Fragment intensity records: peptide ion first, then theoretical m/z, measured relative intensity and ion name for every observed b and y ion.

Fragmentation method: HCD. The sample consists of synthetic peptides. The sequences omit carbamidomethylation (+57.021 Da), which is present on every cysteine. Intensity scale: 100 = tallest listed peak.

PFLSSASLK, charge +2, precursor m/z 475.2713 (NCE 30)
147.113 20 y1+
245.128 55 b2+
260.197 9 y2+
347.229 9 y3+
358.213 8 b3+
418.266 4 y4+
426.745 2 y8++
445.245 3 b4+
505.298 9 y5+
592.330 48 y6+
690.346 4 b7+
705.414 100 y7+
803.430 2 b8+
852.483 65 y8+

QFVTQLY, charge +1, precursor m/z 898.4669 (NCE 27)
182.081 25 y1+
276.134 75 b2+
295.165 20 y2+
375.203 100 b3+
423.224 19 y3+
476.250 57 b4+
524.271 33 y4+
604.309 57 b5+
623.340 8 y5+
717.393 70 b6+

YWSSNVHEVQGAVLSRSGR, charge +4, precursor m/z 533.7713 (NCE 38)
175.119 7 y1+
232.140 2 y2+
319.172 7 y3+
338.198 2 y6++
350.150 10 b2+
387.733 2 y7++
423.251 2 y8++
451.762 17 y9++
465.920 35 y13+++
498.943 6 y14+++
515.791 29 y10++
536.957 4 y15+++
562.306 4 y5+
565.325 67 y11++
565.968 8 y16+++
594.978 18 y17+++
629.847 93 y12++
675.390 4 y6+
698.376 100 y13++
747.910 15 y14++
774.458 3 y7+
804.932 7 y15++
848.448 8 y16++
891.964 6 y17++
902.517 5 y9+
1030.575 3 y10+
1129.644 2 y11+

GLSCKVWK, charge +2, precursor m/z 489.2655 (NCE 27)
147.113 35 y1+
171.113 47 b2+
258.145 8 b3+
333.192 30 y2+
360.697 6 y5++
404.213 100 y6++
416.213 1 b7++
418.175 3 b4+
432.261 11 y3+
460.755 20 y7++
546.270 4 b5+
560.355 8 y4+
645.339 16 b6+
720.386 14 y5+
807.418 71 y6+
831.418 11 b7+

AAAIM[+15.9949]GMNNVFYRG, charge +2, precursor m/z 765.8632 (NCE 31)
143.081 20 b2+
214.119 70 b3+
232.140 20 y2+
327.203 16 b4+
395.204 20 y3+
474.238 8 b5+
542.272 47 y4+
602.766 8 y10++
641.341 11 y5+
659.308 9 y11++
755.383 14 y6+
869.426 32 y7+
989.454 4 b10+
1000.467 12 y8+
1057.488 100 y9+
1204.524 50 y10+
1317.608 6 y11+

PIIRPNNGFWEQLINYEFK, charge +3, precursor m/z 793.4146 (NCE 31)
147.113 14 y1+
211.144 18 b2+
294.181 31 y2+
324.228 4 b3+
403.238 6 b7++
423.224 16 y3+
431.748 45 b8++
480.329 15 b4+
505.283 17 b9++
586.287 19 y4+
598.322 21 b10++
662.844 29 b11++
691.425 4 b6+
700.330 51 y5+
726.873 26 b12++
783.415 9 b13++
805.468 7 b7+
813.414 58 y6+
862.489 41 b8+
926.498 39 y7+
949.957 2 y15++
1009.558 100 b9+
1028.008 2 y16++
1054.557 31 y8+
1084.550 11 y17++
1141.092 3 y18++
1183.599 31 y9+
1195.637 26 b10+
1324.680 19 b11+
1369.679 17 y10+
1452.738 6 b12+
1565.822 2 b13+

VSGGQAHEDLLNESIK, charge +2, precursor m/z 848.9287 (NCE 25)
147.113 24 y1+
187.108 3 b2+
260.197 15 y2+
347.229 29 y3+
429.209 10 b5+
476.271 16 y4+
500.246 16 b6+
590.314 28 y5+
599.309 11 y10++
634.828 10 y11++
637.305 30 b7+
675.818 11 b13++
698.857 10 y12++
703.398 14 y6+
719.334 18 b14++
727.368 25 y13++
755.878 100 y14++
766.348 25 b8+
775.876 4 b15++
799.394 76 y15++
816.483 28 y7+
881.375 29 b9+
931.509 29 y8+
994.459 18 b10+
1060.552 38 y9+
1107.543 34 b11+
1197.611 70 y10+
1221.586 11 b12+
1268.648 37 y11+
1350.628 24 b13+
1437.661 19 b14+
1550.745 14 b15+

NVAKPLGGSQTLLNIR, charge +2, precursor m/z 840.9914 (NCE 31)
175.119 3 y1+
214.119 29 b2+
285.156 17 b3+
402.246 2 y3+
515.330 2 y4+
628.414 1 y5+
634.870 10 y12++
698.917 9 y13++
729.462 2 y6+
734.436 3 y14++
857.520 1 y7+
944.552 2 y8+
1001.574 4 y9+
1058.595 13 y10+
1171.679 6 y11+
1268.732 100 y12+
1396.827 5 y13+
1467.864 4 y14+

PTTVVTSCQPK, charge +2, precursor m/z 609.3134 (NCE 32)
147.113 2 y1+
199.108 33 b2+
244.166 26 y2+
300.155 24 b3+
372.224 5 y3+
399.224 24 b4+
410.205 2 y7++
498.292 7 b5+
532.255 9 y4+
599.340 2 b6+
619.287 25 y5+
720.334 81 y6+
819.403 100 y7+
918.471 39 y8+
974.461 2 b9+
1019.519 72 y9+
1120.567 33 y10+

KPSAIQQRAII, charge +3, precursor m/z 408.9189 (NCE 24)
132.102 24 y1+
226.155 2 b2+
245.186 2 y2+
313.187 3 b3+
364.724 1 y6++
384.224 16 b4+
455.267 7 b8++
472.324 4 y4+
490.785 45 b9++
497.308 15 b5+
547.327 100 b10++
600.383 17 y5+
625.367 1 b6+
728.441 5 y6+